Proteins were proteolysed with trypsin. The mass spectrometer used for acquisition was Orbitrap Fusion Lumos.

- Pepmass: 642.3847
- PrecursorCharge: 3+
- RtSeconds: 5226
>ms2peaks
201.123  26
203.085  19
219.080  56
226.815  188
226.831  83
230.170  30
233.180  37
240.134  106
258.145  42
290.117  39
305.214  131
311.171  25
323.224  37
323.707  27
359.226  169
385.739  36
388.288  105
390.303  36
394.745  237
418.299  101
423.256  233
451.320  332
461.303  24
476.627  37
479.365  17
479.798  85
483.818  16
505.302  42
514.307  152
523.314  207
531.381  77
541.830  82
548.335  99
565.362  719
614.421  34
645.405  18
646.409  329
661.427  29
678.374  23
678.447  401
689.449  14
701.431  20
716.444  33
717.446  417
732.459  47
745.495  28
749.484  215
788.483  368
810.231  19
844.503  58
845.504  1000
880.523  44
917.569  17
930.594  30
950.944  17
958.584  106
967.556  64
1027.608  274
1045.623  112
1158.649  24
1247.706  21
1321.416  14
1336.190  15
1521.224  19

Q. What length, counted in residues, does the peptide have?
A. Peptide length = 13 residues.

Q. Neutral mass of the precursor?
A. That works out to 1924.132 Da: (m/z − 1.00728) × 3.

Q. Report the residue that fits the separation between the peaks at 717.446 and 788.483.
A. A difference of 71.037 is observed; it matches alanine (A), residue mass 71.037.

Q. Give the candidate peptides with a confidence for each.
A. (+304.21)-LLDAAGLSMALNK(+304.21) 99%

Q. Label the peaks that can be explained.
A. 201.12 (int LS) | 203.09 (int MA) | 219.08 (int SM) | 240.13 (int GLS-H2O) | 258.15 (int GLS) | 290.12 (int SMA) | 305.21 (whole tag) | 390.30 (a1) | 418.30 (b1) | 451.32 (y1) | 531.38 (b2) | 548.34 (y2-NH3) | 565.36 (y2) | 646.41 (b3) | 678.45 (y3) | 689.45 (a4) | 717.45 (b4) | 732.46 (y4-NH3) | 749.48 (y4) | 788.48 (b5) | 845.50 (b6) | 880.52 (y5) | 930.59 (a7) | 958.58 (b7) | 967.56 (y6) | 1027.61 (b8-H2O) | 1045.62 (b8) | 1158.65 (b9-H2O) | 1247.71 (b10)

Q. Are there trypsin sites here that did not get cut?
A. Count: 0.

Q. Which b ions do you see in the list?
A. b1, b2, b3, b4, b5, b6, b7, b8 and b10.